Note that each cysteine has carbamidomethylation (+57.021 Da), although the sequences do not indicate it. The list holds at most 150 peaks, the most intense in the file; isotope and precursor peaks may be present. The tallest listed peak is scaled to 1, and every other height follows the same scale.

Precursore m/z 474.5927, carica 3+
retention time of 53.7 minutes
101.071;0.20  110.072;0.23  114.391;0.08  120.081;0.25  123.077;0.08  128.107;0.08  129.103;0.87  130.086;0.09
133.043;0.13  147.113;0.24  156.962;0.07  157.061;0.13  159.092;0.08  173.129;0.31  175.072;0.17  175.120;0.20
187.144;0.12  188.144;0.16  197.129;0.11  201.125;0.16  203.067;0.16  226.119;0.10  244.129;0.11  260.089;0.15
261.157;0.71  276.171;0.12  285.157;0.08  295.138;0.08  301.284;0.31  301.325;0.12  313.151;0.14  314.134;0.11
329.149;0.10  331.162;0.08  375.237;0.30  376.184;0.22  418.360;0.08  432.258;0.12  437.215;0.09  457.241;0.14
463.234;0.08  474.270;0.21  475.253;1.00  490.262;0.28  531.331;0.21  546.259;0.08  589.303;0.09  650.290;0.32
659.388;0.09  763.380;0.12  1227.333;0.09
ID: KFVGVQLCN[Deamidated]SLR
ID confidence: confident
Close rivals: none
Formula: C62H104N18O18S
Error: +4.6 ppm
Backbone bonds with an ion: 8 of 11
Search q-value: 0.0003
From protein: Target of Nesh-SH3 (ABI3BP, Q7Z7G0)
Residues: 968-979
Order not fixed by the main ion series: K1-F2, N9-L11
Peak assignments: 175.120 -> y1, 490.262 -> y4, 650.290 -> y5, 763.380 -> y6, 276.171 -> b2, 375.237 -> b3, 432.258 -> b4, 531.331 -> b5, 659.388 -> b6, 437.215 -> y7-18^2+, 285.157 -> int(GVQ), 101.071 -> Imm-Q, 120.081 -> Imm-F, 133.043 -> Imm-C(cam)

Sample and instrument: Derived from Homo sapiens. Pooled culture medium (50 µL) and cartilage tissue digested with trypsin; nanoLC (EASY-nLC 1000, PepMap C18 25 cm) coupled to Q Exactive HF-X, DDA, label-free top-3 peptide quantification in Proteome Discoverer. Sample conditions: material: articular cartilage; clinical group: normal (Collins grade 0-1); treatment: no treatment; time: 21 days culture; medium: low-glucose phenol red-free DMEM. Cleaved with trypsin. The instrument in this experiment was Q Exactive HF-X; ions were fragmented by HCD.